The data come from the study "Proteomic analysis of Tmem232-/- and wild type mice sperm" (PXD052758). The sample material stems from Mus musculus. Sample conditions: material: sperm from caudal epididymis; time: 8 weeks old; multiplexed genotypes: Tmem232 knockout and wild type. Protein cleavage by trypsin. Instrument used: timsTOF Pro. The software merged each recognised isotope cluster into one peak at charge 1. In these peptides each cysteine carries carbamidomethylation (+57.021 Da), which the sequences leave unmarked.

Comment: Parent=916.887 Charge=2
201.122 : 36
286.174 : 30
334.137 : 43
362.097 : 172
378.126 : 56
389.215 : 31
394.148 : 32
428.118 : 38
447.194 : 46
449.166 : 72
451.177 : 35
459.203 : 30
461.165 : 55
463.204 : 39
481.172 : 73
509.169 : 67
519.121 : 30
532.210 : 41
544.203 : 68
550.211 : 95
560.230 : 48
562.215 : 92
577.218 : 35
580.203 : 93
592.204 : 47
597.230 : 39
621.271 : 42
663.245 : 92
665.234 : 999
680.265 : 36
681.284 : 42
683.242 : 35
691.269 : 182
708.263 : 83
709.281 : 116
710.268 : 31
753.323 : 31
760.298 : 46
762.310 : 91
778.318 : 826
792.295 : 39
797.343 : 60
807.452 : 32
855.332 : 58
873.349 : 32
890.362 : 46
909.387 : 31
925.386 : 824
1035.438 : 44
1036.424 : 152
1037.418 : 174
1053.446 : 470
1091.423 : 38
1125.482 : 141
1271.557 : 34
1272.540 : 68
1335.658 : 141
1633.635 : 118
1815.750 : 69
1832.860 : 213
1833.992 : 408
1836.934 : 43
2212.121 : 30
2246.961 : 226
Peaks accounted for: y4 at 550.211, y5 at 665.234, y6 at 778.318, y7 at 925.386, y8 at 1053.446, y10 at 1271.557, b2 at 201.122, b4 at 447.194, b5 at 562.215, b6 at 709.281, y8-H2O at 1035.438, y8-NH3 at 1036.424, b5-H2O at 544.203, b6-H2O at 691.269, b7-H2O at 762.310, b8-H2O at 890.362, a6 at 681.284, internal-DFA at 334.137, internal-DDF at 378.126, internal-QFL at 389.215, internal-DDFA at 449.166, internal-VMDD at 461.165, internal-MDDF at 509.169
Hits:
1) TVMDDFAQFLDT(-h2o)CCK (toss-up)
Observed mass: 1831.759 Da